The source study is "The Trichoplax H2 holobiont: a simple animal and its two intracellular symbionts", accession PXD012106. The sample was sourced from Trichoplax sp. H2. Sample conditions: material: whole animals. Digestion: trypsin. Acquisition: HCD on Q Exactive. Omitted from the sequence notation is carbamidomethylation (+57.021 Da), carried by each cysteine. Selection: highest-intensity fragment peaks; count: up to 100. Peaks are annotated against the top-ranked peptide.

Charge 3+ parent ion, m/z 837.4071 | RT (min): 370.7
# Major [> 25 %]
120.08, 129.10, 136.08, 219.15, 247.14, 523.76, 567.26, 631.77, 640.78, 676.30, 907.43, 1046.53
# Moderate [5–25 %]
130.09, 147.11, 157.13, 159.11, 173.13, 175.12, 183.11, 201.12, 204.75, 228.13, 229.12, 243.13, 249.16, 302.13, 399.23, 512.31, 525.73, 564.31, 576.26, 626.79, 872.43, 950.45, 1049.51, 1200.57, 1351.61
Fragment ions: 147.11 -> y1 +K; 564.31 -> y5; 1046.53 -> y10; 523.76 -> y10^2; 525.73 -> b9^2; 576.26 -> b10^2 +T; 640.78 -> b11^2 +E; 1351.61 -> b12 +A; 676.30 -> b12^2; 129.10 -> y1-H2O; 130.09 -> y1-NH3; 567.26 -> b10-H2O^2; 631.77 -> b11-H2O^2; 159.11 -> a2; 173.13 -> int SL-CO; 183.11 -> int SL-H2O; 201.12 -> int SL; 229.12 -> int VE; 302.13 -> int TEA; 120.08 -> Imm-F
Call: SVEMHHESLTEALPGDNVGFNVK
Match confidence: 90%
Modifications: none | Monoisotopic mass: 2509.1907 Da | Error: +3.5 ppm | Matched intensity: 69% | Source protein: Elongation factor 1-alpha (TRIADDRAFT_31868, B3S9Z5) | Position in protein: 291-313 | Precursor neutral mass: 2509.199 Da | Order not shown by the fragments: S1-L9, P14-V18, G19-V22